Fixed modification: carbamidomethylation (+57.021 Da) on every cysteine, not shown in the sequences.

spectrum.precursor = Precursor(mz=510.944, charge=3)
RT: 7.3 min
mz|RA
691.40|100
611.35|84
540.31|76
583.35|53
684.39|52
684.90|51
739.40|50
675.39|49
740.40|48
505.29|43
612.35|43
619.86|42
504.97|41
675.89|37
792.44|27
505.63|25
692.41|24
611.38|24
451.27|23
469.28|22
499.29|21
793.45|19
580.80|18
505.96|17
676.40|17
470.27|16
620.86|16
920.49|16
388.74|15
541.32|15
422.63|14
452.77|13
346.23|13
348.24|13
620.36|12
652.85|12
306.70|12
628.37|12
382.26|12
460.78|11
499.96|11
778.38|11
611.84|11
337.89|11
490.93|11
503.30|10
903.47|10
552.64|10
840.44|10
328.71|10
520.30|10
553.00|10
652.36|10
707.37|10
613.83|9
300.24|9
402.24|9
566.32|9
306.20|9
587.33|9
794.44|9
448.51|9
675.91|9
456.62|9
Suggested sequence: ARPGSAAQTPRQKY [very strong]
Formula: C65H107N23O20
Calculated mass: 1529.8063 Da
From protein: Isoform LCRMP-1 of Dihydropyrimidinase-related protein 1 (CRMP1, Q14194-2)
Taxon: Homo sapiens
Residues the ladder does not order: A1-R2, P3-G4, S5-A6, P10-K13
Interpreted peaks:
306.20 b7^2
382.26 b4
451.27 b5-H2O
469.28 b5 or b10^2
505.29 prec-H2O^3
540.31 b6
541.32 b6 M+1
611.35 b7 or b12^2
652.36 y12^2
675.39 b13^2
691.40 y5
692.41 y5 M+1
739.40 b8
792.44 y6
840.44 b9
920.49 y7

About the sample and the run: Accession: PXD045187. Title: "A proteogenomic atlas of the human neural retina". The biological source of the sample is Homo sapiens. Sample details: material: neural retina; clinical group: healthy (no visual impairment). The protease used was chymotrypsin. MS/MS acquired on timsTOF Pro 2. Expect fragment mass errors of up to 0.5 m/z.